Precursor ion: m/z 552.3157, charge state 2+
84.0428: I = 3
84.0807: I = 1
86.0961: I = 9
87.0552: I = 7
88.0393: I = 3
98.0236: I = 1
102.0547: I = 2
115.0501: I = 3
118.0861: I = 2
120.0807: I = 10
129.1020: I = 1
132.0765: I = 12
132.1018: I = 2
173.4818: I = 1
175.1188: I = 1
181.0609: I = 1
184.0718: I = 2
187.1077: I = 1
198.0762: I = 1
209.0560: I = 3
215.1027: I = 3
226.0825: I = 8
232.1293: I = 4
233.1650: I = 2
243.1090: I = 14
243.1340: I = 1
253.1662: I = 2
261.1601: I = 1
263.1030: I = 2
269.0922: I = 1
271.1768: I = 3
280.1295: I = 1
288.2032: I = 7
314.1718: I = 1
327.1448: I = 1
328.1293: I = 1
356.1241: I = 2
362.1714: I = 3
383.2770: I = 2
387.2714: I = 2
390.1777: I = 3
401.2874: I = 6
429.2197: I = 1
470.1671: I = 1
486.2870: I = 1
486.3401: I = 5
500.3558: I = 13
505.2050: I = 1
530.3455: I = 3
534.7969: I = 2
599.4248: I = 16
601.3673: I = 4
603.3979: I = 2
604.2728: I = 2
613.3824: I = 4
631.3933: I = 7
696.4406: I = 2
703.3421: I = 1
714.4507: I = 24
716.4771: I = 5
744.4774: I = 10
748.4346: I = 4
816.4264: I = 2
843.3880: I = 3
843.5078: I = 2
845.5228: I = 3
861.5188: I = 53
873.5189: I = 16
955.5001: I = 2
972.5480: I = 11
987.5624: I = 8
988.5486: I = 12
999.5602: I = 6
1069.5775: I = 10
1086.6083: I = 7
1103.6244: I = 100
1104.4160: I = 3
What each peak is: imm L/I 86.0961 | a1 87.0552 | imm D 88.0393 | imm F 120.0807 | y1 132.1018 | int(DV-CO) 187.1077 | int(DV) 215.1027 | b2-NH3 226.0825 | b2 243.1090 | int(FD) 263.1030 | y2-NH3 271.1768 | y2 288.2032 | int(DVV) 314.1718 | int(FDV) 362.1714 | y3-H2O 383.2770 | b3 390.1777 | y3 401.2874 | y8-H2O²⁺ 486.2870 | y4 500.3558 | b4 505.2050 | y5 599.4248 | b5 604.2728 | y6-H2O 696.4406 | b6 703.3421 | y6 714.4507 | b7 816.4264 | y7-H2O 843.5078 | y7 861.5188 | b8-NH3 955.5001 | y8-NH3 972.5480 | parent 1103.6244
Top hit: NQFDVVIRL
Chance of being right: 0.99
Could also be: none
Modifications: none; Molecular formula: C50H82N14O14; Precursor error: +3.0 ppm; Bond coverage: 7 of 8; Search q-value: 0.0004; Protein match: Lactosylceramide alpha-2,3-sialyltransferase (ST3GAL5, Q9UNP4); Taxon: Homo sapiens; Measured neutral mass: 1102.617 Da; Stretches of unproven order: N1-Q2

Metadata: Derived from Homo sapiens. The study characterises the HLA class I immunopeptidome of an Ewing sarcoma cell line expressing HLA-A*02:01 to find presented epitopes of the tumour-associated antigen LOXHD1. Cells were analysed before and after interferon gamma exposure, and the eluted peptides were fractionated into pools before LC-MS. Sample conditions: run type: fraction series; strain: SK-N-MC expressing HLA-A*02:01; material: cells; health: Ewing sarcoma; treatment: untreated; extract: HLA class I peptides (bb7.2 immunoprecipitation); fraction: 2. No protease digestion was performed before the peptides were measured. Note that the instrument was Orbitrap Fusion.